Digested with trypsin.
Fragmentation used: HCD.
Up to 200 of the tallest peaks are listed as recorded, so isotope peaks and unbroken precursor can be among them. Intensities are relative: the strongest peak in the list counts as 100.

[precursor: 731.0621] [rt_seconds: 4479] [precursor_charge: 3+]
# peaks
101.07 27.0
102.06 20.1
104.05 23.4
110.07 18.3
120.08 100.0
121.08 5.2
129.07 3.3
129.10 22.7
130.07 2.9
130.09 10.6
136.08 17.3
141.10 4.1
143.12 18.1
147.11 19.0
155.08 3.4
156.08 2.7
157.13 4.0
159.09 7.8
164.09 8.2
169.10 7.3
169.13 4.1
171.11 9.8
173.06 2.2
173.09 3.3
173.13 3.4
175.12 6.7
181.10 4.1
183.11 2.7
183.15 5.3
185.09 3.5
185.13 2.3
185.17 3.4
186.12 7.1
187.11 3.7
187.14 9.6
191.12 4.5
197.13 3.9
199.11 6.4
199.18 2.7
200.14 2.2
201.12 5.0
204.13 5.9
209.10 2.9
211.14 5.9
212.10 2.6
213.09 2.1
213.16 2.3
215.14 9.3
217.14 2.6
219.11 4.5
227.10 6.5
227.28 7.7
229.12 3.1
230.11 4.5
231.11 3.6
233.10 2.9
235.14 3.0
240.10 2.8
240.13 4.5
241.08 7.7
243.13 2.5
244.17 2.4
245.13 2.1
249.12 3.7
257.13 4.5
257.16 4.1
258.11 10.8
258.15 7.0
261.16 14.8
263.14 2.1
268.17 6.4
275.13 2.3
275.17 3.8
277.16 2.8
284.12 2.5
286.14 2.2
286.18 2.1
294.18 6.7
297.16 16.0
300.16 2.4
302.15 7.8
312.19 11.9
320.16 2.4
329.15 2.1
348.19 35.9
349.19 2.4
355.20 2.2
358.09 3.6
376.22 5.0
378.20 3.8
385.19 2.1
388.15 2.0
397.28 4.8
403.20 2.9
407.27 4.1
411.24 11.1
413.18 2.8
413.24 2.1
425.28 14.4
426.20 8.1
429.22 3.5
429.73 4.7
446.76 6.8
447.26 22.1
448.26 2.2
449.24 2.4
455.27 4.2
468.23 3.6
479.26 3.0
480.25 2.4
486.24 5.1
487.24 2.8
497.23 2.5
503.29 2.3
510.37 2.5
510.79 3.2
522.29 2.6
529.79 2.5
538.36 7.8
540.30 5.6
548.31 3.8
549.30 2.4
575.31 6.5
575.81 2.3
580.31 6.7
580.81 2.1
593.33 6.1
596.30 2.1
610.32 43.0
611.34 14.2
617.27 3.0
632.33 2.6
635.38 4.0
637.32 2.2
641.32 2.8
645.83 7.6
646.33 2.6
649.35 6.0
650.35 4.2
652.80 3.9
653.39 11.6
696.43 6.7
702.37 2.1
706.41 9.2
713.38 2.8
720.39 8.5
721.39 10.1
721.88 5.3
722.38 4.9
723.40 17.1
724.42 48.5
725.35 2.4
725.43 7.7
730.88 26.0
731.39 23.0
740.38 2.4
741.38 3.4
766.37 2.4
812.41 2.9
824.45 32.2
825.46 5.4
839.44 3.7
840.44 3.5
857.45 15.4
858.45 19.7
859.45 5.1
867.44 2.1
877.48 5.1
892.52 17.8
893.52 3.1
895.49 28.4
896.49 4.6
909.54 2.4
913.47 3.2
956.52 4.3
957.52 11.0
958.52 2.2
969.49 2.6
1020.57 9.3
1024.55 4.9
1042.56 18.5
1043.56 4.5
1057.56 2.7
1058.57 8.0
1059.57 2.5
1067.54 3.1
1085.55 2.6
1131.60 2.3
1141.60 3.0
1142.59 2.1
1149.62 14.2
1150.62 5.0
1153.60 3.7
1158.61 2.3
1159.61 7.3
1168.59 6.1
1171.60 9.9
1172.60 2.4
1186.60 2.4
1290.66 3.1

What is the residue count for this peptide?
The peptide is 21 residues long.

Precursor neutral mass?
Subtract 1.00728 from the m/z and multiply the result by 3: 2190.164 Da.

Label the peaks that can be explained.
y1 147.11 | y2 204.13 | y3 261.16 | y4 348.19 | y5 447.26 | y6 610.32 | y7 723.40 | y8 824.45 | y9 895.49 | y10 1042.56 | y11 1171.60 | b2 211.14 | b3 312.19 | b4 425.28 | b5 538.36 | b6 653.39 | b7 724.42 | b9 892.52 | b10 1020.57 | b11 1149.62 | y1-H2O 129.10 | y1-NH3 130.09 | y2-H2O 186.12 | y2-NH3 187.11 | y9-H2O 877.48 | y10-H2O 1024.55 | y11-H2O 1153.60 | y12-H2O 2+ 641.32 | b3-H2O 294.18 | b4-H2O 407.27 | b6-H2O 635.38 | b7-H2O 706.41 | b11-H2O 1131.60 | a2 183.15 | a4 397.28 | a5 510.37 | a7 696.43 | int AP-CO 141.10 | int AT-H2O 155.08 | int AP 169.10 | int PT-CO 171.11 | int AT 173.09 | int PT-H2O 181.10 | int TI-CO 187.14 | int FA-CO 191.12 | int TI-H2O 197.13 | int PT 199.11 | int ID-CO 201.12 | int TI 215.14 | int FA 219.11 | int ID 229.12 | int QE-CO 230.11 | int YV-CO 235.14 | int QE-H2O 240.10 | int APA 240.13 | int QE 258.11 | int YV 263.14 | int ATI-H2O 268.17 | int IY 277.16 | int DAP 284.12 | int ATI 286.18 | int PAQ 297.16 | int IDA 300.16 | int FAT-H2O 302.15 | int FAT 320.16 | int AQE 329.15 | int TIY 378.20 | int IIDA 413.24 | int PAQE 426.20 | int ATIY 449.24 | int PTIID 540.30 | int PTIIDA 611.34 | immonium Q 101.07 | immonium E 102.06 | immonium F 120.08 | immonium Y 136.08 | immonium F isotope 121.08 | y4 isotope 349.19 | y5 isotope 448.26 | b7 isotope 725.43 | y8 isotope 825.46 | b9 isotope 893.52 | y10 isotope 1043.56 | b11 isotope 1150.62 | y11 isotope 1172.60

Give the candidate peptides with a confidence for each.
LPTIIDAPAQEFATIYVSGGK [almost certain, 98%]

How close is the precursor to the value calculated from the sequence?
The expected m/z is 731.0597, making the error +3.3 ppm.

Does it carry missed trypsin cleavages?
No missed sites.